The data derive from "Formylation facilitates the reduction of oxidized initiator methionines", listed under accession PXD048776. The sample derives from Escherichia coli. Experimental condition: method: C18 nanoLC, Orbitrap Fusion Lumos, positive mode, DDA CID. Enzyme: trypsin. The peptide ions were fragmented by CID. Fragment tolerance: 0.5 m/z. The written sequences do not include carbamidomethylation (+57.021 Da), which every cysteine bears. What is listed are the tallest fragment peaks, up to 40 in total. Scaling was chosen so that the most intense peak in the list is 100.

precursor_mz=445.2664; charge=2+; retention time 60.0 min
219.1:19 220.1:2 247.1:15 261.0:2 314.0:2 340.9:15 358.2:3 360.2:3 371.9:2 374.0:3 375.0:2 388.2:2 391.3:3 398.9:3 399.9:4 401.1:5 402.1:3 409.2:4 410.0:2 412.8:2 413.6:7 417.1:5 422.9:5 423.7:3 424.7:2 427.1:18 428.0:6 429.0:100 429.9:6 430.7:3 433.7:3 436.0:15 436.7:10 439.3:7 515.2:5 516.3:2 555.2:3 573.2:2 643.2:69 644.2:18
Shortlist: {"FVGANILR": "90%"}
PTMs: none | Molecular formula: C41H68N12O10 | Explained intensity: 39% | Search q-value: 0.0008 | From protein: Uncharacterized protein YjiH (yjiH, P39379) | Location: 203-210 | Protein's organism: Escherichia coli | Precursor neutral mass: 888.518 Da
Fragment ions:
401.1: y(3) +ILR
515.2: y(4) +N
643.2: y(6) +GA
247.1: b(2) +FV
219.1: a(2)
436.0: parent-18^2+
516.3: y(4) 13C
644.2: y(6) 13C